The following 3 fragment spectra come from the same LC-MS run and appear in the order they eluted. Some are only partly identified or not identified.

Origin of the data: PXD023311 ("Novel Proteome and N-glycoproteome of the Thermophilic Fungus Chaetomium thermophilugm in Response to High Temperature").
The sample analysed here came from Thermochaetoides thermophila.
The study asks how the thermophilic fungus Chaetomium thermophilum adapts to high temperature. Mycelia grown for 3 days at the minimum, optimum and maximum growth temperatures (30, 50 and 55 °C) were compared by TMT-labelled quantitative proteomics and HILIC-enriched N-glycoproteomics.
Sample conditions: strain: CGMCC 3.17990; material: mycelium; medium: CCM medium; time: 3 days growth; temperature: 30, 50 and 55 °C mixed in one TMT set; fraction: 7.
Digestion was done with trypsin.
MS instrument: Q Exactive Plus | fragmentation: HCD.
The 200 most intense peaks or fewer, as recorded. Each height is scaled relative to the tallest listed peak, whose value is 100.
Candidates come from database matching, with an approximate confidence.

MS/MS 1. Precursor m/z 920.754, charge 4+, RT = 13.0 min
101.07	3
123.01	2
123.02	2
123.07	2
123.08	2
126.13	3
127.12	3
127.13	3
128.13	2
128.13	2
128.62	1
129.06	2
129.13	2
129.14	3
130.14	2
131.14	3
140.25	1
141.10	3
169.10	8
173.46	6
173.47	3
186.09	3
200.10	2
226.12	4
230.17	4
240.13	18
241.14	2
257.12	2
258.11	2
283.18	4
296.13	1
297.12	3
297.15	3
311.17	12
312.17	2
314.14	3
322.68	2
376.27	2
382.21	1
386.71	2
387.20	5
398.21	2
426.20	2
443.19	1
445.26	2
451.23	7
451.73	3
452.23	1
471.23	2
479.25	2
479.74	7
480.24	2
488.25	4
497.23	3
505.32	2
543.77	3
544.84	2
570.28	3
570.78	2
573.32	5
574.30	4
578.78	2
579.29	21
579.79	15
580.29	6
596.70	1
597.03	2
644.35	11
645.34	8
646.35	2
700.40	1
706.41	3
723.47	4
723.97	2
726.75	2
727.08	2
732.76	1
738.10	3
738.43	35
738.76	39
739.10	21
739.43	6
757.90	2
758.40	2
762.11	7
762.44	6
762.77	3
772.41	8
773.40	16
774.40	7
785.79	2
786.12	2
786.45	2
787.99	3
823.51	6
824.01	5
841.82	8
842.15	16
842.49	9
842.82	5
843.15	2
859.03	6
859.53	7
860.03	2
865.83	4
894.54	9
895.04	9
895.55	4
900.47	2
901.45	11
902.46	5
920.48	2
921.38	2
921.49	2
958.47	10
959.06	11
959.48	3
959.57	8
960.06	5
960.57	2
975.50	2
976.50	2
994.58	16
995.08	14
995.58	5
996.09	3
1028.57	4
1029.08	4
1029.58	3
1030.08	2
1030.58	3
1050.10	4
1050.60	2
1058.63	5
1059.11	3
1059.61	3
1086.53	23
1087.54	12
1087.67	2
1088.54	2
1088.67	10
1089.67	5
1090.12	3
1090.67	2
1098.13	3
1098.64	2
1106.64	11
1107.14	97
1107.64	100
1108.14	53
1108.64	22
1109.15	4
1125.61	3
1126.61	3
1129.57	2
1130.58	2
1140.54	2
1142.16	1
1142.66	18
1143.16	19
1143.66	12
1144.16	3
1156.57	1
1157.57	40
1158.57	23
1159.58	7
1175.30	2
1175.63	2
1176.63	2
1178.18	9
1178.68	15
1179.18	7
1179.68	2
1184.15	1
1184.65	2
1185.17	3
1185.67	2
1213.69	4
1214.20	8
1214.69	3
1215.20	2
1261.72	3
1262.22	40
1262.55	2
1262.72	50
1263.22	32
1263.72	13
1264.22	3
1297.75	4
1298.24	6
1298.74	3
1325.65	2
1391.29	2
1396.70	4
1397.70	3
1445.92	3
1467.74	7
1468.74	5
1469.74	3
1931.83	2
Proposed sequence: (tmt)-SQQAQ(deam)QGQAPAAAPQAEAAAEK(tmt)PK(tmt)EEK(tmt)
Match confidence: 60%
Other possibilities: (tmt)-SQQAQQ(deam)GQAPAAAPQAEAAAEK(tmt)PK(tmt)EEK(tmt) (confidence 20%); (tmt)-SQQ(deam)AQQGQAPAAAPQAEAAAEK(tmt)PK(tmt)EEK(tmt) (confidence 15%)
The site of the modification is ambiguous.
Protein's organism: Chaetomium thermophilum
Peaks accounted for (best match): imm(Q) 101.07; reporter 126.13; reporter 127.12; reporter 127.13; reporter 128.13; reporter 128.13; reporter 129.13; reporter 129.14; reporter 130.14; reporter 131.14; internal AP-CO 141.10; internal AP 169.10; internal QG 186.09; internal QA 200.10; internal PQ 226.12; intact tag 230.17; internal APA 240.13; internal APA iso1 241.14; internal QQ 257.12; internal Q(deam)Q 258.11; internal QAP 297.15; internal APAA 311.17; internal APAA iso1 312.17; internal QGQ 314.14; y1 376.27; internal PQAE 426.20; internal Q(deam)QGQ 443.19; b2 445.26; internal PQAEA 497.23; y2 505.32; y5(2+) 544.84; b3 573.32; y10(3+) 596.70; y10(3+) iso1 597.03; b4 644.35; y6(2+) 723.47; y6(2+) iso1 723.97; y14(3+) 738.43; y14(3+) iso1 738.76; y14(3+) iso2 739.10; y14(3+) iso3 739.43; y15(3+) 762.11; y15(3+) iso1 762.44; y15(3+) iso2 762.77; b5 773.40; b5 iso1 774.40; y16(3+) 785.79; y16(3+) iso1 786.12; y16(3+) iso2 786.45; y7(2+) 787.99; y8(2+) 823.51; y8(2+) iso1 824.01; y18(3+) 841.82; y18(3+) iso1 842.15; y18(3+) iso2 842.49; y18(3+) iso3 842.82; y9(2+) 859.03; y9(2+) iso1 859.53; y9(2+) iso2 860.03; y10(2+) 894.54; y10(2+) iso1 895.04; y10(2+) iso2 895.55; b6 901.45; b6 iso1 902.46; b7 958.47; y11(2+) 959.06; b7 iso1 959.48; y11(2+) iso1 959.57; y11(2+) iso2 960.06; y11(2+) iso3 960.57; y12(2+) 994.58; y12(2+) iso1 995.08; y12(2+) iso2 995.58; y12(2+) iso3 996.09; y13-NH3(2+) 1050.10; y13-NH3(2+) iso1 1050.60; b8 1086.53; b8 iso1 1087.54; b8 iso2 1088.54; y5 1088.67; y5 iso1 1089.67; y5 iso2 1090.67; y14-H2O(2+) 1098.13; y14-H2O(2+) iso1 1098.64; y14(2+) 1107.14; y14(2+) iso1 1107.64; y14(2+) iso2 1108.14; y14(2+) iso3 1108.64; a9 1129.57; a9 iso1 1130.58; b9-NH3 1140.54; y15(2+) 1142.66; y15(2+) iso1 1143.16; y15(2+) iso2 1143.66; y15(2+) iso3 1144.16; b9 1157.57; b9 iso1 1158.57; b9 iso2 1159.58; y16(2+) 1178.18; y16(2+) iso1 1178.68; y16(2+) iso2 1179.18; y16(2+) iso3 1179.68; y17(2+) 1213.69; y17(2+) iso1 1214.20; y18(2+) 1262.22; y18(2+) iso1 1262.72; y18(2+) iso2 1263.22; y18(2+) iso3 1263.72; y19(2+) 1297.75; y19(2+) iso1 1298.24; y19(2+) iso2 1298.74; b11 1325.65; b12 1396.70; b12 iso1 1397.70; y6 1445.92; b13 1467.74; b13 iso1 1468.74; b13 iso2 1469.74

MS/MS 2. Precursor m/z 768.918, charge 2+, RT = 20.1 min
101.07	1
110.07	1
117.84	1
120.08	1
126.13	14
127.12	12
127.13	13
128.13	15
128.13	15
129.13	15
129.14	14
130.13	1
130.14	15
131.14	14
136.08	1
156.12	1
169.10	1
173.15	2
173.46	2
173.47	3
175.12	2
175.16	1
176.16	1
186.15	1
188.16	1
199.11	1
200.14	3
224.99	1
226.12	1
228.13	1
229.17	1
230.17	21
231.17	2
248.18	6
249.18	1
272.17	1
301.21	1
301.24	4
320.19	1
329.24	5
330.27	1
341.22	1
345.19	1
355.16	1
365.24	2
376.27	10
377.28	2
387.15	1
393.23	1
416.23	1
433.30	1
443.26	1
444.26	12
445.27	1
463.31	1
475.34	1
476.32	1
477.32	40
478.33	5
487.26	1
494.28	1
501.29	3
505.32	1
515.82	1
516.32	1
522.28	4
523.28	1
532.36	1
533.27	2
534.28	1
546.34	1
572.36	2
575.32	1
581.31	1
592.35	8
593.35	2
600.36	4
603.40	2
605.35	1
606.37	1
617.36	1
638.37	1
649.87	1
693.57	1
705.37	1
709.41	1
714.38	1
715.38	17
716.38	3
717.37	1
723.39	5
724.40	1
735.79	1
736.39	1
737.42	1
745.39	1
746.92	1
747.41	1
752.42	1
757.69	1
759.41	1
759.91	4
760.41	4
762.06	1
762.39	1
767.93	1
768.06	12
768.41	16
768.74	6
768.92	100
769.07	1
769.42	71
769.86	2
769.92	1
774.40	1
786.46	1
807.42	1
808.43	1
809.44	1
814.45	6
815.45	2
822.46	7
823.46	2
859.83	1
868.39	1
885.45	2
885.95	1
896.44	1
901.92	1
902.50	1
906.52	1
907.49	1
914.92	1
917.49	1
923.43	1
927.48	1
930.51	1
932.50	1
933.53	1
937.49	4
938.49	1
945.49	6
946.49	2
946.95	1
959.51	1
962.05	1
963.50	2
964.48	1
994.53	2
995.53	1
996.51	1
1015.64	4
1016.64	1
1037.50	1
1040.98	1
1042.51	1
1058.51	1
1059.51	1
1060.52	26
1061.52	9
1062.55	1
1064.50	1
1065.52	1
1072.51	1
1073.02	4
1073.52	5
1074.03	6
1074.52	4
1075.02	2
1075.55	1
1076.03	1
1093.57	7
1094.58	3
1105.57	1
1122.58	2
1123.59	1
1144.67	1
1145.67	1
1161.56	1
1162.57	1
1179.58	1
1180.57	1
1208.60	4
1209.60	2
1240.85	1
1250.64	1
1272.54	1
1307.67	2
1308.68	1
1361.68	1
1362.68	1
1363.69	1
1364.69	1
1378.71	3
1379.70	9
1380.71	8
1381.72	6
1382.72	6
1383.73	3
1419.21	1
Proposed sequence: (tmt)-VDGVDVMN(deam)TK(tmt)
Match confidence: 99%
Modified residues: a TMT 6/10/11-plex tag on the N-terminus, deamidation on N8 and a TMT 6/10/11-plex tag on K10; Share of listed intensity explained: 71%; Protein's organism: Chaetomium thermophilum
Peaks accounted for: reporter 126.13; reporter 127.12; reporter 127.13; reporter 128.13; reporter 128.13; reporter 129.13; reporter 129.14; reporter 130.13; reporter 130.14; reporter 131.14; intact tag 230.17; intact tag iso1 231.17; a1 301.24; b1 329.24; y1 376.27; y1 iso1 377.28; internal DGVD 387.15; b2 444.26; b2 iso1 445.27; y2 477.32; y2 iso1 478.33; b3 501.29; a4 572.36; y3-NH3 575.32; y3 592.35; y3 iso1 593.35; b4 600.36; y4-H2O 705.37; b5 715.38; b5 iso1 716.38; y4 723.39; y4 iso1 724.40; parent-H2O(2+) 759.91; parent-H2O(2+) iso1 760.41; parent(2+) 768.92; parent(2+) iso1 769.42; parent(2+) iso2 769.92; a6 786.46; b6 814.45; b6 iso1 815.45; y5 822.46; y5 iso1 823.46; b7-H2O 927.48; y6 937.49; y6 iso1 938.49; b7 945.49; b7 iso1 946.49; b8-H2O 1042.51; b8 1060.52; b8 iso1 1061.52; y8 1093.57; y8 iso1 1094.58; b9 1161.56; y9 1208.60; y9 iso1 1209.60

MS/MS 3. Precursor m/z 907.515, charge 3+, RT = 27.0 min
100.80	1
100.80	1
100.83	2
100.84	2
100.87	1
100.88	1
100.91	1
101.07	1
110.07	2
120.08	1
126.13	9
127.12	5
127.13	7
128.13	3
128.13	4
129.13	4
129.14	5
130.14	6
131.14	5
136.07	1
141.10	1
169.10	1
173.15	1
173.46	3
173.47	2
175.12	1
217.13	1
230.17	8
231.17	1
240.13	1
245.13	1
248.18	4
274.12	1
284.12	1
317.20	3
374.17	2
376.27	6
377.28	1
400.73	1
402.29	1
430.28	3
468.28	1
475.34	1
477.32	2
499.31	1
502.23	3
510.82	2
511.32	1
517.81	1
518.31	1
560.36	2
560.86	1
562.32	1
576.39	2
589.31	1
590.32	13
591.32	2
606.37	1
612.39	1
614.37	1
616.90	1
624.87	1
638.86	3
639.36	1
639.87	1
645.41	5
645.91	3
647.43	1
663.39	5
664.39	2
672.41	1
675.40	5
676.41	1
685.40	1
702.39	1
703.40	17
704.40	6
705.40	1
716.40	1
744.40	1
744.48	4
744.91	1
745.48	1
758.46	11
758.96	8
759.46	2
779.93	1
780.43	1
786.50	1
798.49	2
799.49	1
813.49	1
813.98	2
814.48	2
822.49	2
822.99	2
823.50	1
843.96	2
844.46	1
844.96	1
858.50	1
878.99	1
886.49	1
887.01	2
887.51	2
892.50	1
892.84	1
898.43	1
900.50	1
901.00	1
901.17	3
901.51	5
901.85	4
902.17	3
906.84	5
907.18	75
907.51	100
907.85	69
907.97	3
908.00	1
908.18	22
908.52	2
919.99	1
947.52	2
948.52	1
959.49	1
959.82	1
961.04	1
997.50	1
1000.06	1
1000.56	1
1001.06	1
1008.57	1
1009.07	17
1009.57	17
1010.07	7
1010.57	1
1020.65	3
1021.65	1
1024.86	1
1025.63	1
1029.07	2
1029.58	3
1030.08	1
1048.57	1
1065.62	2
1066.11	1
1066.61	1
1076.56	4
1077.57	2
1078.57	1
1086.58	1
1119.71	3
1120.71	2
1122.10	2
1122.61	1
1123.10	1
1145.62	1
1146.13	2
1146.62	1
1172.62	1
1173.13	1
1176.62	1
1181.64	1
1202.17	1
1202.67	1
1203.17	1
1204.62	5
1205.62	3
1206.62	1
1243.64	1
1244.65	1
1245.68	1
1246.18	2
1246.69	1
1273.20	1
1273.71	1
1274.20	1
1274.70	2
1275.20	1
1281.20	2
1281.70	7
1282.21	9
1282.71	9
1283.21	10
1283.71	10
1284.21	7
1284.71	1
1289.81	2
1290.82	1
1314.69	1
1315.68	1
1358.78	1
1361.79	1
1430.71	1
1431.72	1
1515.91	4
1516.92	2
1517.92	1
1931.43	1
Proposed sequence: (tmt)-SLC(cam)IPFEQPEGIVK(tmt)GETK(tmt) at M+1
Match confidence: 99%
Modified residues: a TMT 6/10/11-plex tag on the N-terminus, carbamidomethylation on C3, a TMT 6/10/11-plex tag on K14 and a TMT 6/10/11-plex tag on K18; Share of listed intensity explained: 78%; Protein's organism: Chaetomium thermophilum
Peaks accounted for: imm(Q) 101.07; imm(F) 120.08; reporter 126.13; reporter 127.12; reporter 127.13; reporter 128.13; reporter 128.13; reporter 129.13; reporter 129.14; reporter 130.14; reporter 131.14; internal PF-CO 217.13; intact tag 230.17; intact tag iso1 231.17; internal PF 245.13; internal LC(cam) 274.12; internal PEG 284.12; b1 317.20; internal PFE 374.17; y1 376.27; y1 iso1 377.28; a2 402.29; b2 430.28; y2 477.32; internal PFEQ 502.23; y5(2+) 510.82; y5(2+) iso1 511.32; y6(2+) 560.36; y6(2+) iso1 560.86; a3 562.32; b3 590.32; b3 iso1 591.32; y3 606.37; y7(2+) 616.90; y8(2+) 645.41; y8(2+) iso1 645.91; y4 663.39; y4 iso1 664.39; a4 675.40; a4 iso1 676.41; b4 703.40; b4 iso1 704.40; b4 iso2 705.40; y10(2+) 758.46; y10(2+) iso1 758.96; y10(2+) iso2 759.46; y11-H2O(2+) 813.49; y11-NH3(2+) 813.98; y11-NH3(2+) iso1 814.48; y11(2+) 822.49; y11(2+) iso1 822.99; y11(2+) iso2 823.50; y12(2+) 887.01; y12(2+) iso1 887.51; parent-H2O(3+) 901.17; parent-H2O(3+) iso1 901.51; parent-H2O(3+) iso2 901.85; parent-H2O(3+) iso3 902.17; parent(3+) 907.18; parent(3+) iso1 907.51; parent(3+) iso2 907.85; parent(3+) iso3 908.18; b6 947.52; b6 iso1 948.52; y14-H2O(2+) 1000.06; y14-NH3(2+) 1000.56; y14-NH3(2+) iso1 1001.06; y14(2+) 1009.07; y14(2+) iso1 1009.57; y14(2+) iso2 1010.07; y14(2+) iso3 1010.57; y5 1020.65; y5 iso1 1021.65; b14(2+) 1029.07; b14(2+) iso1 1029.58; b14(2+) iso2 1030.08; a7 1048.57; y15(2+) 1065.62; y15(2+) iso1 1066.11; y15(2+) iso2 1066.61; b7 1076.56; b7 iso1 1077.57; b7 iso2 1078.57; y6 1119.71; y6 iso1 1120.71; b16(2+) 1122.10; b16(2+) iso1 1122.61; b16(2+) iso2 1123.10; y16(2+) 1145.62; y16(2+) iso1 1146.13; a8 1176.62; y17(2+) 1202.17; y17(2+) iso1 1202.67; y17(2+) iso2 1203.17; b8 1204.62; b8 iso1 1205.62; b8 iso2 1206.62; y8 1289.81; y8 iso1 1290.82; b10 1430.71; b10 iso1 1431.72; y10 1515.91; y10 iso1 1516.92; y10 iso2 1517.92